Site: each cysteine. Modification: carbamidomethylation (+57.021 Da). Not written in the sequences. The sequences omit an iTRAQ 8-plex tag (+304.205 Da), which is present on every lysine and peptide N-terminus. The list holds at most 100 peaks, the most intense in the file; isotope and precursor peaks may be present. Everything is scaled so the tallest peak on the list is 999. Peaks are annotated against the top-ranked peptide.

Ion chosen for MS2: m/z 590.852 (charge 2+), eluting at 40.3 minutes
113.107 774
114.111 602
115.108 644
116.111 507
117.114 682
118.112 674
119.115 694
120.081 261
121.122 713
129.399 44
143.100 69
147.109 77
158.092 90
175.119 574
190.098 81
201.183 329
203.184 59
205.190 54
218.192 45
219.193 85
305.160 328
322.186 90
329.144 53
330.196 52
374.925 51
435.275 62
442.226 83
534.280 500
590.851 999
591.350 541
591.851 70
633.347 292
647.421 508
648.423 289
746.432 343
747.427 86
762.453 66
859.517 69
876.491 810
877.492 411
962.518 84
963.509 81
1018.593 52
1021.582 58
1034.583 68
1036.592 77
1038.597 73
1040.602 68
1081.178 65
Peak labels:
  175.119 y1 +R
  322.186 y2 +F
  435.275 y3 +I
  647.421 y5 +VL
  762.453 y6 +D
  534.280 b3 +GGD
  633.347 b4 +V
  746.432 b5 +L
  859.517 b6 +I
  158.092 y1-NH3
  305.160 y2-NH3
  590.851 p^2
  113.107 reporter
  114.111 reporter
  115.108 reporter
  116.111 reporter
  117.114 reporter
  118.112 reporter
  119.115 reporter
  121.122 reporter
  591.350 p^2 M+1
  591.851 p^2 M+2
  648.423 y5 M+1
Sequence: GGDVLIFR (confidence 98%)
Molecular formula: C47[13C]7H89N14[15N]O14 | Monoisotopic mass: 1179.6919 Da | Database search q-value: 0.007 | Source protein: peptidylprolyl isomerase (PCOR1329_LOCUS57668, A0ABN9VK20) | Residues: 145-152 | Observed mass: 1179.689 Da | Stretches of unproven order: G1-G2

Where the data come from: This sample is of Prorocentrum donghaiense origin. Conditions of this sample: material: cells; medium: K medium in filtered seawater (30 psu); itraq mix: 19, 22, 25 and 28 °C, two biological replicates each. The digestion used trypsin. Instrument: Q Exactive (fragmentation by HCD).